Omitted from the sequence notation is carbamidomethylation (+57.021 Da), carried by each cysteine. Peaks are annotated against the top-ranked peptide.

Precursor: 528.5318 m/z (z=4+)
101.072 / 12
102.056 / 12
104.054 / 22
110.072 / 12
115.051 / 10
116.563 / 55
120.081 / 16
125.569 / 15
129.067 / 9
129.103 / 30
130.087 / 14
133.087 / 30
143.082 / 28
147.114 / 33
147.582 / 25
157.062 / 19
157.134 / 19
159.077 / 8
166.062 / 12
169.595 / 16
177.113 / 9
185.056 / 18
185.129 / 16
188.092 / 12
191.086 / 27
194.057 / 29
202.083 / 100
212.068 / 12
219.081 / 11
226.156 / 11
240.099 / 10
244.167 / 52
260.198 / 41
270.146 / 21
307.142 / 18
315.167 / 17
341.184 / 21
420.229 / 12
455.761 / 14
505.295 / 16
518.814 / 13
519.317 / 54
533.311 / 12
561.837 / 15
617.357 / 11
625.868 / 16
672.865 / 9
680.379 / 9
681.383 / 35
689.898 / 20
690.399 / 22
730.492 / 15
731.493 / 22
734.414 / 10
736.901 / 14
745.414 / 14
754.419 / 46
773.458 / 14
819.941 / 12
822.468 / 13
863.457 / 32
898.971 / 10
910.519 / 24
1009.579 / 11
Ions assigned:
mz,ion
147.114,y1 +K
260.198,y2 +I
773.458,y6
910.519,y7 +H
455.761,y7 2+
1009.579,y8 +V
505.295,y8 2+
561.837,y9 2+ +I
625.868,y10 2+ +Q
689.898,y11 2+ +Q
754.419,y12 2+ +E
819.941,y13 2+ +M
863.457,y14 2+ +S
898.971,y15 2+ +A
202.083,b2 +SN
315.167,b3 +L
129.103,y1-H2O
130.087,y1-NH3
617.357,y10-NH3 2+
681.383,y11-NH3 2+
745.414,y12-H2O 2+
185.056,b2-NH3
157.134,internal LA-CO
159.077,internal AS
185.129,internal LA
191.086,internal SM-CO
219.081,internal SM
101.072,imm Q
102.056,imm E
104.054,imm M
110.072,imm H
690.399,y11 2+ isotope
Candidate: SNLASMEQQIVHLERDIK (almost certain, 99%)
Mods: none; Molecular formula: C89H151N27O30S; Calculated monoisotopic mass: 2110.0841 Da; Explained intensity: 54%; Backbone bonds with an ion: 13 of 17; Taxon: Homo sapiens

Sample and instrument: Derived from Homo sapiens. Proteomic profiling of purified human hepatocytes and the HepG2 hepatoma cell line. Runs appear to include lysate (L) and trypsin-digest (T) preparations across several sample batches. Sample conditions: method: Q Exactive, LC-MS/MS. The proteins had been digested by trypsin. The peptide ions were fragmented by HCD.